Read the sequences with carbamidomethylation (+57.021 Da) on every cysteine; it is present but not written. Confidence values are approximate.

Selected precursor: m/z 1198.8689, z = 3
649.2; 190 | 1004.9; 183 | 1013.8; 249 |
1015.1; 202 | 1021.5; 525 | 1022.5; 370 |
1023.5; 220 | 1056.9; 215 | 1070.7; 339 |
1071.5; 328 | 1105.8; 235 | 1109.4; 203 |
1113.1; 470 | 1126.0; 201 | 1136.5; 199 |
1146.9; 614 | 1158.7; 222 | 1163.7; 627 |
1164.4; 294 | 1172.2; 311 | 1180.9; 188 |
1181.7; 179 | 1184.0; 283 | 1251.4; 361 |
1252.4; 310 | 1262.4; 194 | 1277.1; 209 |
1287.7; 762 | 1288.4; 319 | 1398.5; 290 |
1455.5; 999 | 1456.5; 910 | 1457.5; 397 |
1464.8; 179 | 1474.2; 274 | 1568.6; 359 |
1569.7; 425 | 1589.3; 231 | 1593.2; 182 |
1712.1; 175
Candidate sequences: {"GIGAIDENKDWSANYCTMLGFDDPQFTELMR": "90%"}
Modified residues: only the fixed ones | Formula: C156H232N40O52S3 | Precursor error: -1.5 ppm | Backbone bonds with an ion: 7 of 30 | Observed mass: 3593.585 Da | Order not shown by the fragments: G1-M18, P24-F26, T27-R31
Peak identities: 1455.5 [y12+], 1456.5 [y12+ isotope], 1287.7 [b23++], 1163.7 [b21-H2O++], 1021.5 [y8+], 1569.7 [y13+ isotope], 1022.5 [y8+ isotope], 1251.4 [y10+], 1568.6 [y13+], 1070.7 [b19++], 1172.2 [b21++], 1252.4 [y10+ isotope], 1398.5 [y11+], 1013.8 [b18++], 1136.5 [y9+], 649.2 [y5+], 1004.9 [b18-H2O++], 1464.8 [b26-H2O++]

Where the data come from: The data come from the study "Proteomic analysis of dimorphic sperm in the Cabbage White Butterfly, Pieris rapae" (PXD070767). Origin (species): Pieris rapae rapae. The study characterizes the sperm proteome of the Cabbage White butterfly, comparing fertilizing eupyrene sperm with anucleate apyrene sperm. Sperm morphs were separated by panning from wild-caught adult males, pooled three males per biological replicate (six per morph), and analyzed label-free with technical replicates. Recorded for this sample: health: wild-caught adult male. The protease here was trypsin. The instrument was Orbitrap Fusion Lumos, and the fragmentation method was CID. Fragments were measured at unit resolution, so match them within 0.5 m/z.